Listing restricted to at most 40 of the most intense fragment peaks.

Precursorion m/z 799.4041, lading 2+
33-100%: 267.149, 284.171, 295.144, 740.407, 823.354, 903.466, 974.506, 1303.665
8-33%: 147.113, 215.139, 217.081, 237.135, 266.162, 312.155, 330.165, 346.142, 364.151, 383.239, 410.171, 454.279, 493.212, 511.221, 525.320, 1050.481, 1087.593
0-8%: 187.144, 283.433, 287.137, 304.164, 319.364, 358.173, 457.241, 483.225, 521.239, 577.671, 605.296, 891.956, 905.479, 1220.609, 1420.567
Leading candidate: FFDTLAYSQAAVHK (99%)
PTMs: none
Chemical formula: C75H108N18O21
Calculated mass: 1596.7936 Da
Precursor mass error: +0.0 ppm
Explained intensity: 86%
Cleavages seen: 11 of 13
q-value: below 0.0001
Taxon: Bdellovibrio bacteriovorus
Neutral mass: 1596.794 Da
Annotation: 147.11 -> y1 | 187.14 -> int(TL-28) | 215.14 -> int(TL) | 217.08 -> int(DT) | 237.14 -> int(VH) | 266.16 -> y2-18 | 267.15 -> a2 | 284.17 -> y2 | 287.14 -> int(SQA) | 295.14 -> b2 | 312.16 -> int(DTL-18) | 330.17 -> int(DTL) | 346.14 -> int(FDT-18) | 358.17 -> int(SQAA) | 364.15 -> int(FDT) | 383.24 -> y3 | 410.17 -> b3 | 454.28 -> y4 | 483.23 -> a4 | 493.21 -> b4-18 | 511.22 -> b4 | 525.32 -> y5 | 740.41 -> y7 | 903.47 -> y8 | 974.51 -> y9 | 1087.59 -> y10 | 1303.67 -> y12

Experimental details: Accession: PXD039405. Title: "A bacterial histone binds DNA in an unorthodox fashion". Whole cell extracts or sucrose-gradient fractions digested with LysC/trypsin (iST PreOmics kit); nano-LC C18 with DMSO/formic acid gradients; data-dependent positive mode on Q Exactive (HCD) or LTQ Orbitrap Velos (CID); MaxQuant label-free quantification. Conditions of this sample: organism: Bdellovibrio bacteriovorus; material: cells; extract: whole cell extract; method: Q Exactive, HCD, 120 min gradient. Digestion protease: trypsin. Fragmentation mode: HCD.